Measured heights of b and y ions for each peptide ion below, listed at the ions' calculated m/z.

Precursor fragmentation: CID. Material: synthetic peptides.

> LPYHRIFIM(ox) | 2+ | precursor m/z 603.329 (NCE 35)
211.144,4 [b2]
279.137,13 [y2]
374.207,6 [b3]
390.729,1 [b6²⁺]
416.729,8 [y6²⁺]
426.206,4 [y3]
464.264,34 [b7²⁺]
498.260,33 [y7²⁺]
511.266,8 [b4]
520.806,61 [b8²⁺]
539.290,5 [y4]
546.787,100 [y8²⁺]
667.367,11 [b5]
695.391,19 [y5]
780.452,13 [b6]
832.450,26 [y6]
927.520,25 [b7]
995.513,20 [y7]
1040.604,16 [b8]
1092.566,3 [y8]

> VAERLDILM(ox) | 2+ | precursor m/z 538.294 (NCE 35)
166.053,32 [y1]
171.113,2 [b2]
279.137,42 [y2]
392.221,12 [y3]
399.229,2 [b7²⁺]
453.242,6 [y7²⁺]
455.771,10 [b8²⁺]
456.257,9 [b4]
488.760,3 [y8²⁺]
507.248,19 [y4]
569.341,9 [b5]
620.332,3 [y5]
684.367,21 [b6]
776.433,3 [y6]
797.452,62 [b7]
905.476,10 [y7]
910.536,100 [b8]
976.513,2 [y8]

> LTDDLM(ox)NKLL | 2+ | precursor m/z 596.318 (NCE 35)
215.139,16 [b2]
317.683,3 [y5²⁺]
330.166,4 [b3]
373.281,4 [y3]
374.225,3 [y6²⁺]
431.739,1 [y7²⁺]
445.193,12 [b4]
474.229,3 [b8²⁺]
487.324,18 [y4]
489.252,12 [y8²⁺]
530.771,6 [b9²⁺]
539.776,36 [y9²⁺]
558.277,9 [b5]
634.359,27 [y5]
705.312,6 [b6]
747.443,19 [y6]
819.355,4 [b7]
862.470,22 [y7]
947.450,1 [b8]
977.497,100 [y8]
1060.534,1 [b9]
1078.545,12 [y9]

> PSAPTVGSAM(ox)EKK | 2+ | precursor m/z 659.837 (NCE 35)
256.129,14 [b3]
275.208,8 [y2]
353.182,1 [b4]
355.181,2 [y6²⁺]
404.250,2 [y3]
454.230,3 [b5]
483.750,6 [y9²⁺]
532.276,83 [y10²⁺]
551.286,5 [y4]
553.298,20 [b6]
567.795,90 [y11²⁺]
586.784,3 [b12²⁺]
610.320,9 [b7]
611.311,23 [y12²⁺]
622.323,9 [y5]
697.352,1 [b8]
709.355,9 [y6]
766.376,73 [y7]
768.389,2 [b9]
865.445,14 [y8]
915.424,1 [b10]
966.492,10 [y9]
1044.467,17 [b11]
1063.545,100 [y10]
1134.582,5 [y11]
1172.562,12 [b12]
1221.614,6 [y12]

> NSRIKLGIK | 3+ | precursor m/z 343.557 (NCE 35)
130.602,1 [y2²⁺]
147.113,33 [y1]
202.082,3 [b2]
215.655,26 [y4²⁺]
236.137,2 [b4²⁺]
260.197,8 [y2]
279.702,10 [y5²⁺]
300.185,16 [b5²⁺]
317.218,62 [y3]
336.244,3 [y6²⁺]
356.727,26 [b6²⁺]
358.183,9 [b3]
385.238,8 [b7²⁺]
414.295,17 [y7²⁺]
430.302,100 [y4]
441.780,34 [b8²⁺]
457.811,97 [y8²⁺]
471.267,41 [b4]
558.397,7 [y5]
599.362,17 [b5]
712.446,2 [b6]
769.468,3 [b7]

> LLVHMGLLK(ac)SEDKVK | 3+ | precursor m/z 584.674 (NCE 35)
227.175,12 [b2]
246.181,2 [y2]
326.244,2 [b3]
353.193,2 [y6²⁺]
374.276,9 [y3]
438.245,5 [y7²⁺]
439.270,1 [b8²⁺]
463.303,3 [b4]
489.303,4 [y4]
494.787,4 [y8²⁺]
524.323,3 [b9²⁺]
551.329,1 [y9²⁺]
567.839,2 [b10²⁺]
594.343,2 [b5]
618.346,5 [y5]
632.360,1 [b11²⁺]
645.360,26 [y11²⁺]
651.365,2 [b6]
689.874,8 [b12²⁺]
705.378,24 [y6]
713.890,52 [y12²⁺]
753.921,5 [b13²⁺]
763.424,100 [y13²⁺]
764.449,67 [b7]
803.455,13 [b14²⁺]
819.966,16 [y14²⁺]
875.483,7 [y7]
877.533,8 [b8]
988.567,1 [y8]
1047.638,3 [b9]
1158.673,1 [y10]
1289.713,1 [y11]

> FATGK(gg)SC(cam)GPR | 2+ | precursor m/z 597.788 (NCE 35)
219.113,4 [b2]
272.172,3 [y2]
320.160,4 [b3]
329.193,8 [y3]
409.701,4 [y6²⁺]
438.211,8 [y7²⁺]
489.224,100 [y4]
524.254,11 [y9²⁺]
576.256,34 [y5]
619.320,11 [b5]
706.352,4 [b6]
818.394,7 [y6]
866.383,4 [b7]
875.415,19 [y7]
923.404,2 [b8]
976.463,12 [y8]

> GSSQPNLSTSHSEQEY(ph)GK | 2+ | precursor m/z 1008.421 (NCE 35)
360.151,1 [b4]
447.164,7 [y3]
571.247,3 [b6]
572.719,1 [y9²⁺]
576.207,2 [y4]
592.271,3 [b12²⁺]
666.759,5 [y11²⁺]
684.331,4 [b7]
704.265,2 [y5]
723.301,5 [y12²⁺]
771.363,5 [b8]
780.322,17 [y13²⁺]
785.342,2 [b15²⁺]
828.849,100 [y14²⁺]
833.308,3 [y6]
872.411,3 [b9]
892.878,2 [y15²⁺]
906.857,6 [b16²⁺]
920.340,14 [y7]
935.368,8 [b17²⁺]
936.394,29 [y16²⁺]
959.443,46 [b10]
979.910,4 [y17²⁺]
1057.399,9 [y8]
1096.502,8 [b11]
1144.431,10 [y9]
1183.534,3 [b12]
1245.478,11 [y10]
1312.576,7 [b13]
1332.510,28 [y11]
1440.635,5 [b14]
1445.594,9 [y12]
1559.637,6 [y13]
1569.678,10 [b15]
1656.690,13 [y14]

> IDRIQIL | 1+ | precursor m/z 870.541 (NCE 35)
385.219,8 [b3]
498.303,5 [b4]
626.362,15 [b5]
642.430,100 [y5]
739.446,30 [b6]
757.457,46 [y6]